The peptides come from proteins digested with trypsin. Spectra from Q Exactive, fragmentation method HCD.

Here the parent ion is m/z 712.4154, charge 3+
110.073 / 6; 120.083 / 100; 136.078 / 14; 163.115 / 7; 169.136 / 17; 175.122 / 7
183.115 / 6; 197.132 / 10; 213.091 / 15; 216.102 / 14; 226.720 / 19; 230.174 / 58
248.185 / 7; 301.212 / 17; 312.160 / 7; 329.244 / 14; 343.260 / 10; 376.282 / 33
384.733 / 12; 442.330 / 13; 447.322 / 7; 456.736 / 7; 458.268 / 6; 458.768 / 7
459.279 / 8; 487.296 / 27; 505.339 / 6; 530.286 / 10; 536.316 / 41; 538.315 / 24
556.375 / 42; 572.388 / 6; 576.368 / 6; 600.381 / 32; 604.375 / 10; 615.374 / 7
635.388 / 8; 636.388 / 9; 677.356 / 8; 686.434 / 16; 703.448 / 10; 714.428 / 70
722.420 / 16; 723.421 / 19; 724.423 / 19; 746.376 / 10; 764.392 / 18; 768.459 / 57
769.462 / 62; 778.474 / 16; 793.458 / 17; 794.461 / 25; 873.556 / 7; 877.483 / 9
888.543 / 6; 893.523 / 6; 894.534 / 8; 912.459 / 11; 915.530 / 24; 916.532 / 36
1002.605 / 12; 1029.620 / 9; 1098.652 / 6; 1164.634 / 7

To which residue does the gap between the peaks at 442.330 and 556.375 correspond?
The observed gap, 114.045, agrees with the residue mass of asparagine (N), 114.043.

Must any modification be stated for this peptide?
Yes, this peptide carries a TMT 6/10/11-plex tag on the N-terminus, carbamidomethylation on C14 and a TMT 6/10/11-plex tag on K15.

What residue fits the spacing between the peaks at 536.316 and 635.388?
Between the peaks lies a gap of 99.072, matching valine (V), for which the residue mass is 99.068.

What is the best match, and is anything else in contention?
[+229.1629]-VINPDFLSQVASVC[+57.0215]K[+229.1629], probability 0.99

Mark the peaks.
| m/z | ion |
|---|---|
| 120.083 | imm(F) |
| 230.174 | whole tag |
| 768.459 | b5 |
| 556.375 | b3 |
| 536.316 | y2 |
| 376.282 | y1 |
| 915.530 | b6 |
| 793.458 | y5 |
| 722.420 | y4 |
| 329.244 | b1 |
| 442.330 | b2 |
| 635.388 | y3 |

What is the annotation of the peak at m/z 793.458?
The signal at m/z 793.458 is annotated y5: the last 5 residues (ASVCK), charge 1+.

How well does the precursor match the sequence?
m/z (calc) = 712.4027; error = +17.9 ppm.

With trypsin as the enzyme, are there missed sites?
No, none.